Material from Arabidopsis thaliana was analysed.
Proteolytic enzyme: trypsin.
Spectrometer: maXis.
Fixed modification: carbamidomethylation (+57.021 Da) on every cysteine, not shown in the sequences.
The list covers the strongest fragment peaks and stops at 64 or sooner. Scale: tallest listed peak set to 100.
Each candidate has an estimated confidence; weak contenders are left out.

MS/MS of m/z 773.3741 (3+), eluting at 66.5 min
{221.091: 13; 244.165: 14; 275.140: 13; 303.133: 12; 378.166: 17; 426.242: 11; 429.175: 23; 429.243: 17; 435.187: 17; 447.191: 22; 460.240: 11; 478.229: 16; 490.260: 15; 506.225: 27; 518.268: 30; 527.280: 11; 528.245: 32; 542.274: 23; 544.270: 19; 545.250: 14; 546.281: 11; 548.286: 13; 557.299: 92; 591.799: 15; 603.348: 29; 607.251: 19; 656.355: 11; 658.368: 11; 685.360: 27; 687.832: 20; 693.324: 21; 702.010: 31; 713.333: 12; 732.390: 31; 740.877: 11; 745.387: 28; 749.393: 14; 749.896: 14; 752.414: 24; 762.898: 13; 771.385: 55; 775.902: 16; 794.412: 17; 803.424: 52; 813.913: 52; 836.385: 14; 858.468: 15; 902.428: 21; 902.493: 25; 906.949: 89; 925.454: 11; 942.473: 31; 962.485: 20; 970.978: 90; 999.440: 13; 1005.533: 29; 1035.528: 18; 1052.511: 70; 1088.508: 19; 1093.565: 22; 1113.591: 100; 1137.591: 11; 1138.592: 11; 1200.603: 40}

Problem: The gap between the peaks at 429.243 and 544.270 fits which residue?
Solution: A difference of 115.027 is observed; it matches aspartate (D), residue mass 115.027.

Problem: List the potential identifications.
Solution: DVYGAWEQYLGLEHIDNAPK
Match confidence: confident, 99%

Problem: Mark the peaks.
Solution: y17 2+ (970.978), y15 2+ (906.949), y18 2+ (1052.511), y14 2+ (813.913), y16 2+ (942.473), y18 3+ (702.010), y12 2+ (685.360), b5 (506.225), y10 (1093.565), int(WEQY) (607.251), y5 (544.270), b4 (435.187), y7 (794.412), b3 (378.166), y4 (429.243), a5 (478.229), y13 2+ isotope (749.896), y2 (244.165), y13 2+ (749.393), y13-NH3 2+ (740.877)